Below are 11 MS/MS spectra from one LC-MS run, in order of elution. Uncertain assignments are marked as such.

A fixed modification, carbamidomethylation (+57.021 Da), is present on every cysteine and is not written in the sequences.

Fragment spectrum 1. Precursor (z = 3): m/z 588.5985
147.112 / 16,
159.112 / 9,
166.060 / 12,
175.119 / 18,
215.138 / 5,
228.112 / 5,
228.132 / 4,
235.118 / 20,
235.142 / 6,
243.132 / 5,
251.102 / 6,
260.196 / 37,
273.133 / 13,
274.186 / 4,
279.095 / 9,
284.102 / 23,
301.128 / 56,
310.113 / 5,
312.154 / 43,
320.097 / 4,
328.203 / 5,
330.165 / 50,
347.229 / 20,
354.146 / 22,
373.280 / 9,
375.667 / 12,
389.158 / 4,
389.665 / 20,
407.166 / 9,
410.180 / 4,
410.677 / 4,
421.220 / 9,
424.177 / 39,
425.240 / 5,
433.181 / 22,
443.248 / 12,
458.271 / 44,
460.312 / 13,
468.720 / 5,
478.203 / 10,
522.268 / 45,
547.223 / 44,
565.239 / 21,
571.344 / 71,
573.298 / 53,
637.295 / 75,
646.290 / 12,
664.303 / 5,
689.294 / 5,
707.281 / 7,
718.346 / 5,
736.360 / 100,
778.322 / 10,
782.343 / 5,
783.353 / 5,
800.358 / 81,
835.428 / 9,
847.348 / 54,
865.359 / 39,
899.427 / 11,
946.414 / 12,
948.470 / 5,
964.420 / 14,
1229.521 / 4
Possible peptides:
- YHPHGDASVYDTM[+15.9949]VR	99%
Calculated monoisotopic mass: 1762.7733 Da; Organism: Bdellovibrio bacteriovorus
Peak assignments:
147.112 / 16 = ?,
159.112 / 9 = ?,
166.060 / 12 = ?,
175.119 / 18 = y1,
215.138 / 5 = ?,
228.112 / 5 = ?,
228.132 / 4 = ?,
235.118 / 20 = internal HP,
235.142 / 6 = ?,
243.132 / 5 = ?,
251.102 / 6 = internal YD-CO,
260.196 / 37 = ?,
273.133 / 13 = a2,
274.186 / 4 = y2,
279.095 / 9 = internal YD,
284.102 / 23 = ?,
301.128 / 56 = b2,
310.113 / 5 = internal HGD,
312.154 / 43 = ?,
320.097 / 4 = ?,
328.203 / 5 = ?,
330.165 / 50 = ?,
347.229 / 20 = ?,
354.146 / 22 = b6 2+,
373.280 / 9 = ?,
375.667 / 12 = ?,
389.158 / 4 = ?,
389.665 / 20 = b7 2+,
407.166 / 9 = internal PHGD,
410.180 / 4 = ?,
410.677 / 4 = ?,
421.220 / 9 = y3,
424.177 / 39 = b8-H2O 2+,
425.240 / 5 = ?,
433.181 / 22 = b8 2+,
443.248 / 12 = ?,
458.271 / 44 = y4-CH4SO,
460.312 / 13 = ?,
468.720 / 5 = ?,
478.203 / 10 = internal PHGDA,
522.268 / 45 = y4,
547.223 / 44 = ?,
565.239 / 21 = internal PHGDAS,
571.344 / 71 = ?,
573.298 / 53 = y5-CH4SO,
637.295 / 75 = y5,
646.290 / 12 = ?,
664.303 / 5 = ?,
689.294 / 5 = ?,
707.281 / 7 = b6,
718.346 / 5 = ?,
736.360 / 100 = y6-CH4SO,
778.322 / 10 = b7,
782.343 / 5 = y6-H2O,
783.353 / 5 = y6-H2O isotope,
800.358 / 81 = y6,
835.428 / 9 = y7-CH4SO,
847.348 / 54 = b8-H2O,
865.359 / 39 = b8,
899.427 / 11 = y7,
946.414 / 12 = b9-H2O,
948.470 / 5 = ?,
964.420 / 14 = b9,
1229.521 / 4 = ?

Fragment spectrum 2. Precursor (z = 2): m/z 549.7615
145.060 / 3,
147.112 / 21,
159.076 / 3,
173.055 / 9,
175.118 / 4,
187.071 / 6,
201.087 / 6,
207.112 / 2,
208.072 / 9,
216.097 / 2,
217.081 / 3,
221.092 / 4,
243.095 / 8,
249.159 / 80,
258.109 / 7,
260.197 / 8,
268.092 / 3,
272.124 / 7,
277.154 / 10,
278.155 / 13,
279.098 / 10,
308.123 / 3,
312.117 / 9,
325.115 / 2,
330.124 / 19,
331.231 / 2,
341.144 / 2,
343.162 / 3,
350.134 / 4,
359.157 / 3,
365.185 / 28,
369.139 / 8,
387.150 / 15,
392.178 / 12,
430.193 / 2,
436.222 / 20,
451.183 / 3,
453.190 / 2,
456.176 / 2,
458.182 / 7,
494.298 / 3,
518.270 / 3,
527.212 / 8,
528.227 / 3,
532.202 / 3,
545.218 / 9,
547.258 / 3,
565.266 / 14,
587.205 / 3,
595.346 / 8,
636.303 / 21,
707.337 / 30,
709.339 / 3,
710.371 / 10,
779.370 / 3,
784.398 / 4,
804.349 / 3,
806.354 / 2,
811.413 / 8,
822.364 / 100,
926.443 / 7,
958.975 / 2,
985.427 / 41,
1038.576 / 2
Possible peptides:
- IYDAAEASMK	99%
Calculated monoisotopic mass: 1097.5063 Da; Organism: Bdellovibrio bacteriovorus
Peak assignments:
145.060 / 3 = ?,
147.112 / 21 = y1,
159.076 / 3 = internal AS,
173.055 / 9 = ?,
175.118 / 4 = ?,
187.071 / 6 = internal DA,
201.087 / 6 = internal AE,
207.112 / 2 = ?,
208.072 / 9 = ?,
216.097 / 2 = ?,
217.081 / 3 = ?,
221.092 / 4 = ?,
243.095 / 8 = ?,
249.159 / 80 = a2,
258.109 / 7 = internal DAA,
260.197 / 8 = ?,
268.092 / 3 = ?,
272.124 / 7 = internal AAE,
277.154 / 10 = b2,
278.155 / 13 = y2,
279.098 / 10 = internal YD,
308.123 / 3 = ?,
312.117 / 9 = ?,
325.115 / 2 = ?,
330.124 / 19 = ?,
331.231 / 2 = ?,
341.144 / 2 = ?,
343.162 / 3 = internal AAEA,
350.134 / 4 = internal YDA,
359.157 / 3 = internal AEAS,
365.185 / 28 = y3,
369.139 / 8 = ?,
387.150 / 15 = internal DAAE,
392.178 / 12 = b3,
430.193 / 2 = ?,
436.222 / 20 = y4,
451.183 / 3 = ?,
453.190 / 2 = ?,
456.176 / 2 = ?,
458.182 / 7 = ?,
494.298 / 3 = ?,
518.270 / 3 = ?,
527.212 / 8 = ?,
528.227 / 3 = ?,
532.202 / 3 = ?,
545.218 / 9 = ?,
547.258 / 3 = y5-H2O,
565.266 / 14 = y5,
587.205 / 3 = ?,
595.346 / 8 = ?,
636.303 / 21 = y6,
707.337 / 30 = y7,
709.339 / 3 = ?,
710.371 / 10 = ?,
779.370 / 3 = ?,
784.398 / 4 = ?,
804.349 / 3 = y8-H2O,
806.354 / 2 = ?,
811.413 / 8 = ?,
822.364 / 100 = y8,
926.443 / 7 = ?,
958.975 / 2 = ?,
985.427 / 41 = y9,
1038.576 / 2 = ?

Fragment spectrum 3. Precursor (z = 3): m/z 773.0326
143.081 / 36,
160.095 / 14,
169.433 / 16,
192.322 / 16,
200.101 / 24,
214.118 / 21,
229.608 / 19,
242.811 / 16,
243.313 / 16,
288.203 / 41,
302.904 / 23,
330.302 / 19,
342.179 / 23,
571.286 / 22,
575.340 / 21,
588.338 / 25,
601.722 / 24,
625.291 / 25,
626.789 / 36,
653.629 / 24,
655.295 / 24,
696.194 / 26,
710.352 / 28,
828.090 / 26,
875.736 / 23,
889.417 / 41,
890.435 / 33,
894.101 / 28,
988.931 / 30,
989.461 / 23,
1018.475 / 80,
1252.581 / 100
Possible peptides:
- AAAQQGNHSSLPHEDEVEELR	90%
Calculated monoisotopic mass: 2316.0731 Da; Organism: Bdellovibrio bacteriovorus
Peak assignments:
143.081 / 36 = b2,
160.095 / 14 = ?,
169.433 / 16 = ?,
192.322 / 16 = ?,
200.101 / 24 = internal AQ,
214.118 / 21 = b3,
229.608 / 19 = ?,
242.811 / 16 = ?,
243.313 / 16 = ?,
288.203 / 41 = y2,
302.904 / 23 = ?,
330.302 / 19 = ?,
342.179 / 23 = b4,
571.286 / 22 = ?,
575.340 / 21 = ?,
588.338 / 25 = ?,
601.722 / 24 = ?,
625.291 / 25 = ?,
626.789 / 36 = y10 2+,
653.629 / 24 = ?,
655.295 / 24 = ?,
696.194 / 26 = ?,
710.352 / 28 = ?,
828.090 / 26 = ?,
875.736 / 23 = ?,
889.417 / 41 = y7,
890.435 / 33 = ?,
894.101 / 28 = ?,
988.931 / 30 = ?,
989.461 / 23 = ?,
1018.475 / 80 = y8,
1252.581 / 100 = y10

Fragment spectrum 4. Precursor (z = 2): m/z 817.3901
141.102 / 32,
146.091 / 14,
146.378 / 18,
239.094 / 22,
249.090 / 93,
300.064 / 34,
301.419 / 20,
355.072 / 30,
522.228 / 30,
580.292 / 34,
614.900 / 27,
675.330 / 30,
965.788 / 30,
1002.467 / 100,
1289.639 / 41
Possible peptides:
- M[+15.9949]TLNGVTYSATGSTSK	60%
- something else	40%
Peak assignments:
141.102 / 32 = ?,
146.091 / 14 = ?,
146.378 / 18 = ?,
239.094 / 22 = ?,
249.090 / 93 = b2,
300.064 / 34 = ?,
301.419 / 20 = ?,
355.072 / 30 = ?,
522.228 / 30 = ?,
580.292 / 34 = y6,
614.900 / 27 = ?,
675.330 / 30 = ?,
965.788 / 30 = ?,
1002.467 / 100 = y10,
1289.639 / 41 = ?

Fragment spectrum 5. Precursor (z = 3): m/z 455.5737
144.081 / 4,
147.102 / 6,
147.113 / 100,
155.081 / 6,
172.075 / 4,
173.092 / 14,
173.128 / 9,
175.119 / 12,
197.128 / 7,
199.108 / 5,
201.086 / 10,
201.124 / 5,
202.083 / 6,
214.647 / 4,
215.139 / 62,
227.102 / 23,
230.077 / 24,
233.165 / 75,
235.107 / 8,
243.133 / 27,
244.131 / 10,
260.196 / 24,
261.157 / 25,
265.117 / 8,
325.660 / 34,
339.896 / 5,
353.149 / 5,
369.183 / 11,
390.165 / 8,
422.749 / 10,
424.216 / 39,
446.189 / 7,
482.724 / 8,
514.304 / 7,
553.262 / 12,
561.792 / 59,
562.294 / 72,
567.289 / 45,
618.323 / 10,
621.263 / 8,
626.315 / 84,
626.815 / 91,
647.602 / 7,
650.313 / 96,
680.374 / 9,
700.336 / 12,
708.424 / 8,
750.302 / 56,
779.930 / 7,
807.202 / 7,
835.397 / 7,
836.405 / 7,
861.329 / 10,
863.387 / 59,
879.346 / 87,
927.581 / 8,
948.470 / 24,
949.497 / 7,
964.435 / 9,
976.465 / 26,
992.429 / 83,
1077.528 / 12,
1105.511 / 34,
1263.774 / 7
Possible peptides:
- IEYDRGEELIK	99%
Calculated monoisotopic mass: 1363.6983 Da; Organism: Bdellovibrio bacteriovorus
Peak assignments:
144.081 / 4 = ?,
147.102 / 6 = ?,
147.113 / 100 = y1,
155.081 / 6 = ?,
172.075 / 4 = ?,
173.092 / 14 = ?,
173.128 / 9 = ?,
175.119 / 12 = ?,
197.128 / 7 = ?,
199.108 / 5 = ?,
201.086 / 10 = ?,
201.124 / 5 = ?,
202.083 / 6 = ?,
214.647 / 4 = ?,
215.139 / 62 = a2,
227.102 / 23 = ?,
230.077 / 24 = ?,
233.165 / 75 = ?,
235.107 / 8 = ?,
243.133 / 27 = b2,
244.131 / 10 = ?,
260.196 / 24 = y2,
261.157 / 25 = ?,
265.117 / 8 = ?,
325.660 / 34 = ?,
339.896 / 5 = ?,
353.149 / 5 = ?,
369.183 / 11 = ?,
390.165 / 8 = ?,
422.749 / 10 = y7 2+,
424.216 / 39 = ?,
446.189 / 7 = ?,
482.724 / 8 = ?,
514.304 / 7 = ?,
553.262 / 12 = b9 2+,
561.792 / 59 = y9 2+,
562.294 / 72 = y9 2+ isotope,
567.289 / 45 = ?,
618.323 / 10 = ?,
621.263 / 8 = ?,
626.315 / 84 = y10 2+,
626.815 / 91 = y10 2+ isotope,
647.602 / 7 = ?,
650.313 / 96 = ?,
680.374 / 9 = ?,
700.336 / 12 = ?,
708.424 / 8 = ?,
750.302 / 56 = ?,
779.930 / 7 = ?,
807.202 / 7 = ?,
835.397 / 7 = a7,
836.405 / 7 = a7 isotope,
861.329 / 10 = ?,
863.387 / 59 = b7,
879.346 / 87 = ?,
927.581 / 8 = ?,
948.470 / 24 = ?,
949.497 / 7 = ?,
964.435 / 9 = a8,
976.465 / 26 = ?,
992.429 / 83 = b8,
1077.528 / 12 = ?,
1105.511 / 34 = b9,
1263.774 / 7 = ?

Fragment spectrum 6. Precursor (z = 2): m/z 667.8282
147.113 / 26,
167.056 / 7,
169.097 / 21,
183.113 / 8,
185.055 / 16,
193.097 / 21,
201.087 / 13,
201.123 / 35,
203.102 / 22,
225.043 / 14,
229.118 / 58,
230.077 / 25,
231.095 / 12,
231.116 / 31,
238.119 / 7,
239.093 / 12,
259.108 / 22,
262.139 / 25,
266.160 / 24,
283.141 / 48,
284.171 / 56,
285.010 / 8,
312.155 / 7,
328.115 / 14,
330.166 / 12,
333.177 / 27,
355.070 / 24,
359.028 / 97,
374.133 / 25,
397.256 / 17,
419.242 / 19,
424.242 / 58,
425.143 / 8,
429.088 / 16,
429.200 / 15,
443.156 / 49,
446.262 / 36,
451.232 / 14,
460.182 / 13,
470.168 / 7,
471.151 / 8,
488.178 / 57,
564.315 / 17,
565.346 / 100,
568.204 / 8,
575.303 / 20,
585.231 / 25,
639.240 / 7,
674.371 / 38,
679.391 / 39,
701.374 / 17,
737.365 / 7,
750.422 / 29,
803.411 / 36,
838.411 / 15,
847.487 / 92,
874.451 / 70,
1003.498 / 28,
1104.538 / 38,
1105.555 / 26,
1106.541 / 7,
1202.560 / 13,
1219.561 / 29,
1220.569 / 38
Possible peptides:
- [-17.0265]-QFDNPANPAIHK	99%
Calculated monoisotopic mass: 1333.6415 Da; Organism: Bdellovibrio bacteriovorus
Peak assignments:
147.113 / 26 = y1,
167.056 / 7 = ?,
169.097 / 21 = ?,
183.113 / 8 = ?,
185.055 / 16 = ?,
193.097 / 21 = ?,
201.087 / 13 = ?,
201.123 / 35 = ?,
203.102 / 22 = ?,
225.043 / 14 = ?,
229.118 / 58 = ?,
230.077 / 25 = ?,
231.095 / 12 = ?,
231.116 / 31 = a2,
238.119 / 7 = ?,
239.093 / 12 = ?,
259.108 / 22 = b2,
262.139 / 25 = ?,
266.160 / 24 = y2-H2O,
283.141 / 48 = internal NPA,
284.171 / 56 = y2,
285.010 / 8 = ?,
312.155 / 7 = ?,
328.115 / 14 = ?,
330.166 / 12 = ?,
333.177 / 27 = ?,
355.070 / 24 = ?,
359.028 / 97 = ?,
374.133 / 25 = b3,
397.256 / 17 = y3,
419.242 / 19 = internal PAIH,
424.242 / 58 = y8 2+,
425.143 / 8 = ?,
429.088 / 16 = ?,
429.200 / 15 = ?,
443.156 / 49 = ?,
446.262 / 36 = ?,
451.232 / 14 = internal PANPA,
460.182 / 13 = a4,
470.168 / 7 = b4-H2O,
471.151 / 8 = b4-NH3,
488.178 / 57 = b4,
564.315 / 17 = internal PANPAI,
565.346 / 100 = y5,
568.204 / 8 = b5-NH3,
575.303 / 20 = ?,
585.231 / 25 = b5,
639.240 / 7 = b6-NH3,
674.371 / 38 = ?,
679.391 / 39 = y6,
701.374 / 17 = ?,
737.365 / 7 = ?,
750.422 / 29 = y7,
803.411 / 36 = ?,
838.411 / 15 = ?,
847.487 / 92 = y8,
874.451 / 70 = ?,
1003.498 / 28 = ?,
1104.538 / 38 = ?,
1105.555 / 26 = ?,
1106.541 / 7 = ?,
1202.560 / 13 = ?,
1219.561 / 29 = ?,
1220.569 / 38 = ?

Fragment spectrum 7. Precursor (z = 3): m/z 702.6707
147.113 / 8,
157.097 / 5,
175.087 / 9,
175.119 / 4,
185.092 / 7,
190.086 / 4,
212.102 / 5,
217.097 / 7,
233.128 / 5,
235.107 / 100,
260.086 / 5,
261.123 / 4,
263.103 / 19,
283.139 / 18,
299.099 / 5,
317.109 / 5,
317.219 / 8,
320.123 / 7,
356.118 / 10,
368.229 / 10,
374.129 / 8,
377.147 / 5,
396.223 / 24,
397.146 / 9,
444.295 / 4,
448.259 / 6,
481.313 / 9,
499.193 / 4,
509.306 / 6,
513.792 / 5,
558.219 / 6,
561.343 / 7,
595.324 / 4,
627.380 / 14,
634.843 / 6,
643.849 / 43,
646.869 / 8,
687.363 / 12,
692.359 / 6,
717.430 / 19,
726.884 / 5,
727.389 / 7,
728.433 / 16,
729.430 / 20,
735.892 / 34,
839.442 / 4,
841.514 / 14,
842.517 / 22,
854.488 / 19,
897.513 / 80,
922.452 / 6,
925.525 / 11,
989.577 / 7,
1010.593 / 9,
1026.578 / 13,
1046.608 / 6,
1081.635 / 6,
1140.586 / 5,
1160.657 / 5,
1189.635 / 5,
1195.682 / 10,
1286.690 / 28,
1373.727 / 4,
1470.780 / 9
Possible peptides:
- DFGGSGDPSPYTAHGVLMGIK	99%
Calculated monoisotopic mass: 2104.9888 Da
Peak assignments:
147.113 / 8 = y1,
157.097 / 5 = internal GV,
175.087 / 9 = ?,
175.119 / 4 = ?,
185.092 / 7 = internal PS,
190.086 / 4 = ?,
212.102 / 5 = ?,
217.097 / 7 = ?,
233.128 / 5 = internal PY-CO,
235.107 / 100 = a2,
260.086 / 5 = internal SGD,
261.123 / 4 = internal PY,
263.103 / 19 = b2,
283.139 / 18 = ?,
299.099 / 5 = ?,
317.109 / 5 = internal GSGD,
317.219 / 8 = y3,
320.123 / 7 = b3,
356.118 / 10 = ?,
368.229 / 10 = ?,
374.129 / 8 = ?,
377.147 / 5 = b4,
396.223 / 24 = ?,
397.146 / 9 = ?,
444.295 / 4 = ?,
448.259 / 6 = y4,
481.313 / 9 = ?,
499.193 / 4 = ?,
509.306 / 6 = ?,
513.792 / 5 = y10 2+,
558.219 / 6 = ?,
561.343 / 7 = y5,
595.324 / 4 = y11 2+,
627.380 / 14 = ?,
634.843 / 6 = y12-H2O 2+,
643.849 / 43 = y12 2+,
646.869 / 8 = ?,
687.363 / 12 = y13 2+,
692.359 / 6 = ?,
717.430 / 19 = y7,
726.884 / 5 = y14-H2O 2+,
727.389 / 7 = y14-H2O 2+ isotope,
728.433 / 16 = ?,
729.430 / 20 = ?,
735.892 / 34 = y14 2+,
839.442 / 4 = ?,
841.514 / 14 = ?,
842.517 / 22 = ?,
854.488 / 19 = y8,
897.513 / 80 = ?,
922.452 / 6 = y19 2+,
925.525 / 11 = y9,
989.577 / 7 = ?,
1010.593 / 9 = ?,
1026.578 / 13 = y10,
1046.608 / 6 = ?,
1081.635 / 6 = ?,
1140.586 / 5 = ?,
1160.657 / 5 = ?,
1189.635 / 5 = y11,
1195.682 / 10 = ?,
1286.690 / 28 = y12,
1373.727 / 4 = y13,
1470.780 / 9 = y14
Probably co-isolated: IPNALPQVEGVIR (2+), giving 175.119 -> y1, 396.223 -> b4, 444.295 -> y4, 509.306 -> b5, 897.513 -> y8, 1010.593 -> y9, 1081.635 -> y10, 1195.682 -> y11

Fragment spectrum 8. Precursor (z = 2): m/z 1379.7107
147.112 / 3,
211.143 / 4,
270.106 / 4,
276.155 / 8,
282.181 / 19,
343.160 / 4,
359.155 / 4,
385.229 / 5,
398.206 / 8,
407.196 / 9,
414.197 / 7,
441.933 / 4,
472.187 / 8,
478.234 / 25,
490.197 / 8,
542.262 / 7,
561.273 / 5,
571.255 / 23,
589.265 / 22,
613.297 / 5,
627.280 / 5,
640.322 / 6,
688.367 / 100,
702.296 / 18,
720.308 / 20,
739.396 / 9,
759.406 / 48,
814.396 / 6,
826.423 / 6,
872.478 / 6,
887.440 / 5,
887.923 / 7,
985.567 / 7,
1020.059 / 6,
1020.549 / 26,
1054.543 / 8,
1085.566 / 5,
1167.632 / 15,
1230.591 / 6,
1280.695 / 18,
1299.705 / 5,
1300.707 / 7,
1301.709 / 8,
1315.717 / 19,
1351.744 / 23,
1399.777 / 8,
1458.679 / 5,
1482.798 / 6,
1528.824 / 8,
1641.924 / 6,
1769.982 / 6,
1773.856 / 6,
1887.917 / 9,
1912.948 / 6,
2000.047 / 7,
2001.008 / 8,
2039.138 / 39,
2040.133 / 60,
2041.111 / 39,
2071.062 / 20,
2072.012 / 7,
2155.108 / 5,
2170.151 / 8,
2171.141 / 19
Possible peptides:
- AGTEMVMPGDKIEVSVELIAPIAMEK	99%
Calculated monoisotopic mass: 2757.4003 Da; Organism: Bdellovibrio bacteriovorus
Peak assignments:
147.112 / 3 = y1,
211.143 / 4 = internal PI,
270.106 / 4 = internal PGD,
276.155 / 8 = y2,
282.181 / 19 = internal IAP,
343.160 / 4 = ?,
359.155 / 4 = b4,
385.229 / 5 = ?,
398.206 / 8 = internal PGDK,
407.196 / 9 = y3,
414.197 / 7 = ?,
441.933 / 4 = ?,
472.187 / 8 = b5-H2O,
478.234 / 25 = y4,
490.197 / 8 = b5,
542.262 / 7 = internal PIAME,
561.273 / 5 = a6,
571.255 / 23 = b6-H2O,
589.265 / 22 = b6,
613.297 / 5 = ?,
627.280 / 5 = ?,
640.322 / 6 = ?,
688.367 / 100 = y6,
702.296 / 18 = b7-H2O,
720.308 / 20 = b7,
739.396 / 9 = ?,
759.406 / 48 = y7,
814.396 / 6 = b16-NH3 2+,
826.423 / 6 = ?,
872.478 / 6 = y8,
887.440 / 5 = b17 2+,
887.923 / 7 = ?,
985.567 / 7 = y9,
1020.059 / 6 = y19 2+,
1020.549 / 26 = ?,
1054.543 / 8 = ?,
1085.566 / 5 = y20 2+,
1167.632 / 15 = ?,
1230.591 / 6 = b12,
1280.695 / 18 = ?,
1299.705 / 5 = ?,
1300.707 / 7 = y12,
1301.709 / 8 = y12 isotope,
1315.717 / 19 = ?,
1351.744 / 23 = ?,
1399.777 / 8 = y13,
1458.679 / 5 = b14,
1482.798 / 6 = ?,
1528.824 / 8 = y14,
1641.924 / 6 = y15,
1769.982 / 6 = y16,
1773.856 / 6 = b17,
1887.917 / 9 = ?,
1912.948 / 6 = ?,
2000.047 / 7 = b19,
2001.008 / 8 = ?,
2039.138 / 39 = y19,
2040.133 / 60 = y19 isotope,
2041.111 / 39 = ?,
2071.062 / 20 = b20,
2072.012 / 7 = ?,
2155.108 / 5 = ?,
2170.151 / 8 = y20,
2171.141 / 19 = y20 isotope

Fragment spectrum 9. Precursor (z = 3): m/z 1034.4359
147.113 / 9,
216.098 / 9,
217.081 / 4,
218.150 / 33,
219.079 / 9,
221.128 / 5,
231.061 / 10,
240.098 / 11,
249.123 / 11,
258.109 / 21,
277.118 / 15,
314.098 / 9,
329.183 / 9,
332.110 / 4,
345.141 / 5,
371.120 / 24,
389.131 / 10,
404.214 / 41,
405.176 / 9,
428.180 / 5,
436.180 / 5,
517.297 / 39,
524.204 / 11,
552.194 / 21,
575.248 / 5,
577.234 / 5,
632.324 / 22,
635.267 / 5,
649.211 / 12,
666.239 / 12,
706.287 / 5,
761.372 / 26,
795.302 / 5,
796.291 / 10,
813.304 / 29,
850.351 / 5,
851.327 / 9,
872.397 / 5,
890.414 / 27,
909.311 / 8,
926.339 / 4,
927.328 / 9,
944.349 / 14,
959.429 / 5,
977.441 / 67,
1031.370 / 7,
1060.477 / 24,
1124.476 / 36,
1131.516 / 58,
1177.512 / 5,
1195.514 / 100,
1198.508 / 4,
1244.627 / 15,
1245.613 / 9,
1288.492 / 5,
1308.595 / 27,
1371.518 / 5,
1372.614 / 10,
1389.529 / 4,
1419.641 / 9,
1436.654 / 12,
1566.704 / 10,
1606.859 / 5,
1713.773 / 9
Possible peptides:
- DDTGYNFMSQETFEQIAM[+15.9949]SEEDLGEAK	99%
Calculated monoisotopic mass: 3100.2801 Da; Organism: Bdellovibrio bacteriovorus
Peak assignments:
147.113 / 9 = y1,
216.098 / 9 = internal SQ,
217.081 / 4 = internal DT,
218.150 / 33 = y2,
219.079 / 9 = internal MS,
221.128 / 5 = internal TF-CO,
231.061 / 10 = b2,
240.098 / 11 = internal QE-H2O,
249.123 / 11 = internal TF,
258.109 / 21 = internal QE,
277.118 / 15 = internal FE,
314.098 / 9 = b3-H2O,
329.183 / 9 = y3-H2O,
332.110 / 4 = b3,
345.141 / 5 = internal SQE,
371.120 / 24 = b4-H2O,
389.131 / 10 = b4,
404.214 / 41 = y4,
405.176 / 9 = internal FEQ,
428.180 / 5 = ?,
436.180 / 5 = internal TGYN,
517.297 / 39 = y5,
524.204 / 11 = ?,
552.194 / 21 = b5,
575.248 / 5 = ?,
577.234 / 5 = ?,
632.324 / 22 = y6,
635.267 / 5 = ?,
649.211 / 12 = b6-NH3,
666.239 / 12 = b6,
706.287 / 5 = ?,
761.372 / 26 = y7,
795.302 / 5 = b7-H2O,
796.291 / 10 = ?,
813.304 / 29 = b7,
850.351 / 5 = ?,
851.327 / 9 = ?,
872.397 / 5 = y8-H2O,
890.414 / 27 = y8,
909.311 / 8 = ?,
926.339 / 4 = b8-H2O,
927.328 / 9 = b8-NH3,
944.349 / 14 = b8,
959.429 / 5 = y9-H2O,
977.441 / 67 = y9,
1031.370 / 7 = b9,
1060.477 / 24 = y10-CH4SO,
1124.476 / 36 = y10,
1131.516 / 58 = y11-CH4SO,
1177.512 / 5 = y11-H2O,
1195.514 / 100 = y11,
1198.508 / 4 = ?,
1244.627 / 15 = ?,
1245.613 / 9 = ?,
1288.492 / 5 = b11,
1308.595 / 27 = y12,
1371.518 / 5 = b12-H2O,
1372.614 / 10 = ?,
1389.529 / 4 = b12,
1419.641 / 9 = y13-NH3,
1436.654 / 12 = y13,
1566.704 / 10 = ?,
1606.859 / 5 = ?,
1713.773 / 9 = ?

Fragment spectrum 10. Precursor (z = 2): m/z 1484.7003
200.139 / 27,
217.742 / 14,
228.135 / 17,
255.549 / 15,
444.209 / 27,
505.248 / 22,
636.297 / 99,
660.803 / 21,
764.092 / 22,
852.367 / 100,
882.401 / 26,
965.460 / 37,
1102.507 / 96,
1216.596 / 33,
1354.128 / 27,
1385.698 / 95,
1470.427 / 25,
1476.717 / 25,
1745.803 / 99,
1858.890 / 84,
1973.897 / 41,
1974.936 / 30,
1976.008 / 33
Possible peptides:
- NITDYGAFIDLGGMDGLLHITDMSWGR	90%
Calculated monoisotopic mass: 2967.3895 Da
Peak assignments:
200.139 / 27 = a2,
217.742 / 14 = ?,
228.135 / 17 = b2,
255.549 / 15 = ?,
444.209 / 27 = b4,
505.248 / 22 = y4,
636.297 / 99 = y5,
660.803 / 21 = ?,
764.092 / 22 = ?,
852.367 / 100 = y7,
882.401 / 26 = b8,
965.460 / 37 = y8,
1102.507 / 96 = y9,
1216.596 / 33 = ?,
1354.128 / 27 = ?,
1385.698 / 95 = y12,
1470.427 / 25 = ?,
1476.717 / 25 = ?,
1745.803 / 99 = y16,
1858.890 / 84 = y17,
1973.897 / 41 = y18,
1974.936 / 30 = ?,
1976.008 / 33 = ?

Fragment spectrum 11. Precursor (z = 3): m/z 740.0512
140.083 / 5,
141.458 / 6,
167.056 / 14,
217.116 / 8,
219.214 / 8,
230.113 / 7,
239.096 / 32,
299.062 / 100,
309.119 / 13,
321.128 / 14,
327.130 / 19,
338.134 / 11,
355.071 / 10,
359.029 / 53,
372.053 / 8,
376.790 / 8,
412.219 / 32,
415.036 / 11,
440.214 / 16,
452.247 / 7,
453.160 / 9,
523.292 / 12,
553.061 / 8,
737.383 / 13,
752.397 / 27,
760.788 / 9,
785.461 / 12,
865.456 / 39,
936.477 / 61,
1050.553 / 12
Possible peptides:
- [-17.0265]-QGTGINTATITQIAQDVAAAYK	90%
Calculated monoisotopic mass: 2217.1277 Da; Organism: Bdellovibrio bacteriovorus
Peak assignments:
140.083 / 5 = ?,
141.458 / 6 = ?,
167.056 / 14 = ?,
217.116 / 8 = ?,
219.214 / 8 = ?,
230.113 / 7 = ?,
239.096 / 32 = ?,
299.062 / 100 = ?,
309.119 / 13 = b4-H2O,
321.128 / 14 = ?,
327.130 / 19 = b4,
338.134 / 11 = ?,
355.071 / 10 = ?,
359.029 / 53 = ?,
372.053 / 8 = ?,
376.790 / 8 = ?,
412.219 / 32 = a5,
415.036 / 11 = ?,
440.214 / 16 = b5,
452.247 / 7 = y4,
453.160 / 9 = ?,
523.292 / 12 = y5,
553.061 / 8 = ?,
737.383 / 13 = y7,
752.397 / 27 = ?,
760.788 / 9 = ?,
785.461 / 12 = ?,
865.456 / 39 = ?,
936.477 / 61 = y9,
1050.553 / 12 = ?

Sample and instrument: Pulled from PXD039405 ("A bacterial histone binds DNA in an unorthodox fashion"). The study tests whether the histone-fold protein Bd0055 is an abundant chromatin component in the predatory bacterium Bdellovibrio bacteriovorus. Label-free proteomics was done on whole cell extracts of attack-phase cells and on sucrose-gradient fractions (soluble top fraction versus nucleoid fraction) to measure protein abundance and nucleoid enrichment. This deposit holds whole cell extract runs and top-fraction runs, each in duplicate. Whole cell extracts or sucrose-gradient fractions digested with LysC/trypsin (iST PreOmics kit); nano-LC C18 with DMSO/formic acid gradients; data-dependent positive mode on Q Exactive (HCD) or LTQ Orbitrap Velos (CID); MaxQuant label-free quantification. The sample: organism: Bdellovibrio bacteriovorus; material: cells; extract: whole cell extract; method: Q Exactive, HCD, 120 min gradient. For digestion, trypsin was used. Fragmentation type: HCD.